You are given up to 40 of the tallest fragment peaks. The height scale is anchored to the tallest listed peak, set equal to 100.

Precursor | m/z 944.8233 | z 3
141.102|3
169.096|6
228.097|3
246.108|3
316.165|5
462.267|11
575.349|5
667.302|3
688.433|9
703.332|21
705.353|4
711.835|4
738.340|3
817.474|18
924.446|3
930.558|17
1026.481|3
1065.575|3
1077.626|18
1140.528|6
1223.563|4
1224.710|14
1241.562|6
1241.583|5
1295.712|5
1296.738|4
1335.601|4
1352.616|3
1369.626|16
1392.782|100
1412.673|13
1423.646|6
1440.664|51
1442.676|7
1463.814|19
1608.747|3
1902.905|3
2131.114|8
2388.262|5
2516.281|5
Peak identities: y12 = 1392.782, b14 = 1440.664, b7 = 703.332, y13 = 1463.814, y9 = 1077.626, y7 = 817.474, y8 = 930.558, b13 = 1369.626, y10 = 1224.710, a14 = 1412.673, y4 = 462.267, y6 = 688.433, AP internal = 169.096, b11 = 1140.528, b14-NH3 = 1423.646, y11 = 1295.712, b12 = 1241.583, y5 = 575.349, PAF internal = 316.165, y22 = 2516.281, b12-H2O = 1223.563, PAFFLE internal = 705.353, b14-H2O 2+ = 711.835, b16 = 1608.747, b10 = 1026.481, b18 = 1902.905, y19 2+ = 1065.575, PPENTQ internal = 667.302, b3-H2O = 228.097, AP-CO internal = 141.102, b13-NH3 = 1352.616, b3 = 246.108
Candidate sequences:
  SGTAETRPPENTQAPAFFLELLSLSR, 0.99
Elemental formula: C125H198N34O41 | Error: +1.0 ppm | Share of listed intensity explained: 91% | From protein: Serine/threonine-protein kinase/endoribonuclease IRE2 (ERN2, Q76MJ5) | Species: Homo sapiens | Precursor neutral mass: 2831.448 Da | Termini: one end was not made by the enzyme | Stretches of unproven order: S1-T3, E5-R7, P8-E10, S23-R26

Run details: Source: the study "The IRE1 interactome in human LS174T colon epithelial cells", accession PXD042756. The biological material was derived from Homo sapiens. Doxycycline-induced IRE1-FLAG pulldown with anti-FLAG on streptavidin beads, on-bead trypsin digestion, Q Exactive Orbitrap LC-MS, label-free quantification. Proteins were cut into peptides with trypsin. Instrument for these spectra: Q Exactive. Processing: isotope clusters collapsed and converted to charge 1; other peaks left as measured.